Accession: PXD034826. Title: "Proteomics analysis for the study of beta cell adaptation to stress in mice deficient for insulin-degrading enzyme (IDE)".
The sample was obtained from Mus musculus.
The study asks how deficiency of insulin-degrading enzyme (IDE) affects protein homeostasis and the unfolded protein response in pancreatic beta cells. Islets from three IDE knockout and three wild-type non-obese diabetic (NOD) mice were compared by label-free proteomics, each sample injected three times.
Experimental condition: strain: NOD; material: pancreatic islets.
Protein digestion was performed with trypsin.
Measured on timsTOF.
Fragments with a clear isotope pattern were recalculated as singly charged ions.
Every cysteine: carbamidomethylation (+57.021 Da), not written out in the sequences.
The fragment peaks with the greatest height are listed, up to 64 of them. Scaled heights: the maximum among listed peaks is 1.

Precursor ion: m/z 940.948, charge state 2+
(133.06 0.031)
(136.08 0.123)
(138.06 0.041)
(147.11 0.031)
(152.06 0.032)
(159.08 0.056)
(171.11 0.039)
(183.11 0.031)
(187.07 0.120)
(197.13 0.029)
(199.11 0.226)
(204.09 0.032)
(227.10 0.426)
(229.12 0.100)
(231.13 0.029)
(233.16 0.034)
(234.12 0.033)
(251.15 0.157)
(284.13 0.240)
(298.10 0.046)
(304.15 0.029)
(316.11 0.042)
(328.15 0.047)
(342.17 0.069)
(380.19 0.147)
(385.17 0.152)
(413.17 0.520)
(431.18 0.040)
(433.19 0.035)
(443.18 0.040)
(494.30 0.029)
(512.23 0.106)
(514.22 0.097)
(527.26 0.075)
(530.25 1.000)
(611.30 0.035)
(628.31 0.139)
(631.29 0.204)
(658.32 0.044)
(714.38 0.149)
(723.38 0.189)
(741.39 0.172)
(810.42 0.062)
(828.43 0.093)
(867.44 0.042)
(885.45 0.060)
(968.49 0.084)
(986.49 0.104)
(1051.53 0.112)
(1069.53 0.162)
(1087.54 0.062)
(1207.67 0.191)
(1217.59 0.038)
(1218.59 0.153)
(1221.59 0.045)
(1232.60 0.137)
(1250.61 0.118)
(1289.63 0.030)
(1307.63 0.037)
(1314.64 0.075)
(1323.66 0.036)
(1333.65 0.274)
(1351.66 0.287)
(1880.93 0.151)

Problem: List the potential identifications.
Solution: LHEFTISGTTYTPEGEV
Confidence: 99%

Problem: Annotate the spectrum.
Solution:
imm Y 136.08
GT internal 159.08
TP-CO internal 171.11
EG internal 187.07
TP internal 199.11
PE internal 227.10
y2-H2O 229.12
b2 251.15
PEG internal 284.13
EGE-H2O internal 298.10
y3 304.15
EGE internal 316.11
TPE internal 328.15
b3 380.19
TPEG internal 385.17
PEGE internal 413.17
y4 433.19
y5-H2O 512.23
b4 527.26
y5 530.25
b5 628.31
y6 631.29
b6-H2O 723.38
b6 741.39
b7-H2O 810.42
b7 828.43
b8-H2O 867.44
b8 885.45
b9-H2O 968.49
b9 986.49
b10-H2O 1069.53
b10 1087.54
b11-H2O 1232.60
b11 1250.61
a12 1323.66
b12-H2O 1333.65
b12 1351.66